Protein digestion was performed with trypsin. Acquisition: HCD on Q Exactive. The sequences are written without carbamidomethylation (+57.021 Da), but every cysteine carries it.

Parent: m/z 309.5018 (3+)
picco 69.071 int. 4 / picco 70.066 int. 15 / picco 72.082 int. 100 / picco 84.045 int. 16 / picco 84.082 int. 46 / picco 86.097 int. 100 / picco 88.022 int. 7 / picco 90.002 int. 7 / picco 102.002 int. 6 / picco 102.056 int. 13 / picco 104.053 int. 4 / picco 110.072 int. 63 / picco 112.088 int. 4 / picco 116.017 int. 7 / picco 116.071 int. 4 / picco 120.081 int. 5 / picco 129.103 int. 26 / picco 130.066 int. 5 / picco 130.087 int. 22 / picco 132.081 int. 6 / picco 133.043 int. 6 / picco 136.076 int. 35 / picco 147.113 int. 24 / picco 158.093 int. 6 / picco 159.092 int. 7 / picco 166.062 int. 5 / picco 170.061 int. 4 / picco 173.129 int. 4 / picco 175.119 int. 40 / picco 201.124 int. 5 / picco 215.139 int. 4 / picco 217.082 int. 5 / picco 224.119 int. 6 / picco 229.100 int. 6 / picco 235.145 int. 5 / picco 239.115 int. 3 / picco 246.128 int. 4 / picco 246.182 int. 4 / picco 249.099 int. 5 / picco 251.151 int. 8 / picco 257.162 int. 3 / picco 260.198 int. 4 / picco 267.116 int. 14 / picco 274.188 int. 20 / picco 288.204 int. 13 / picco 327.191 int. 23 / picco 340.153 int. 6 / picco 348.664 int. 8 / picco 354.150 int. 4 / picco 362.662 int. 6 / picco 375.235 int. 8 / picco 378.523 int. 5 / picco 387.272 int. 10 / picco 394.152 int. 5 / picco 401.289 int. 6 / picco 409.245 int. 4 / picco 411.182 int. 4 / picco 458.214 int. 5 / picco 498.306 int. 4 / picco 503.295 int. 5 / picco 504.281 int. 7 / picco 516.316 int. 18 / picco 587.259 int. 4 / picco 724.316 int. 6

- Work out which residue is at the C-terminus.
  Arginine, R.

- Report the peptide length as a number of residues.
  7 residues long.

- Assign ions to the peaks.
  y1 175.119
y2 274.188
y3 387.272
y4 516.316
y5++ 327.191
b3 411.182
y1-NH3 158.093
y2-NH3 257.162
y4-H2O 498.306
a1 133.043
a2 246.128
int LH 251.151
imm(V) 72.082
imm(E-H2O) 84.045
imm(L/I) 86.097
imm(E) 102.056
imm(H) 110.072
imm(R-NH3) 112.088

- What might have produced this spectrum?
  CLHELVR [very strong]

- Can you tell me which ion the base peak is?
  m/z 72.082 = imm(V); the immonium ion of valine.

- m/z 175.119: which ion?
  mz=175.119; ion=y1; description=the last residue (R), charge 1+